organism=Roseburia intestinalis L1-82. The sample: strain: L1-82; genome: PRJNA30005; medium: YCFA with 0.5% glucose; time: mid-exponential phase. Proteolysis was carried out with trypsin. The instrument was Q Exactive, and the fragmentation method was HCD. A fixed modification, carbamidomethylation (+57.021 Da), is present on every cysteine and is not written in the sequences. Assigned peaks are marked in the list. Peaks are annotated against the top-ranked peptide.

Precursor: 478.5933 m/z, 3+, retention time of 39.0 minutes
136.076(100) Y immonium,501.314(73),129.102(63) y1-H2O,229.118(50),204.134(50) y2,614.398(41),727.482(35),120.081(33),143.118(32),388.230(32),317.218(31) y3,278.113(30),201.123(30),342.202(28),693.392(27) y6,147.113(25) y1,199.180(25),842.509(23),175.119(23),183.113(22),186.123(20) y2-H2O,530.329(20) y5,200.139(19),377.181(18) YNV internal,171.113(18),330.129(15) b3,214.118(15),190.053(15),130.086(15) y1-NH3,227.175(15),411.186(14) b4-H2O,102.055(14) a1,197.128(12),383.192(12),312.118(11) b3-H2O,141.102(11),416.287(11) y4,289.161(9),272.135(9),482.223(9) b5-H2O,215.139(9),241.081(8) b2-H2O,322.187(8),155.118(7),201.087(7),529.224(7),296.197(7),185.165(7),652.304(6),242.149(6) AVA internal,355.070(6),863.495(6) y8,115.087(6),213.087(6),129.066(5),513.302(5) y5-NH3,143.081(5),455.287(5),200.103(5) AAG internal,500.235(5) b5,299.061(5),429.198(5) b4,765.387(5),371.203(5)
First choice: EEAVAAGLYNVIGK - very strong, 99%
PTMs: none
Calculated monoisotopic mass: 1432.7562 Da
Error: +1.3 ppm
Cleavages seen: 10 of 13
Species: Roseburia intestinalis
Residues the ladder does not order: E1-A3, G7-L8
Likely also present: LDLLLVNR, 2+, precursor 478.30. Ions: y1 at 175.12 | b2 at 229.12 | y2 at 289.16 | b3 at 342.20 | y3 at 388.23 | b4 at 455.29 | y4 at 501.31 | y5 at 614.40 | y6 at 727.48 | y7 at 842.51